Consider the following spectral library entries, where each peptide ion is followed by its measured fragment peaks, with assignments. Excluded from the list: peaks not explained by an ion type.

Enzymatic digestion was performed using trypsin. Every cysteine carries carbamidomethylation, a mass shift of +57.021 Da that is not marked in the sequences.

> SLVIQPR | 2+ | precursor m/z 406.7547
173.132 100 a2
175.122 22 y1
185.166 15 LV-CO internal
201.124 24 b2
213.163 9 LV internal
242.152 13 IQ internal
255.143 29 y2-NH3
272.176 22 y2
382.219 12 y3-H2O
400.226 26 y3
513.312 31 y4
612.381 66 y5
Match confidence: almost certain, 99%

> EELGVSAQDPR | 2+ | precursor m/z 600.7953
129.111 13 immonium R
175.117 20 y1
231.102 39 a2
241.086 28 b2-H2O
255.147 26 y2-NH3
259.104 46 b2
272.177 100 y2
370.169 13 y3-NH3
569.257 21 y5-NH3
586.277 20 y5
655.300 20 y6-H2O
673.329 33 y6
772.404 13 y7
829.427 23 y8
925.485 13 y9-NH3
Match confidence: almost certain, 99%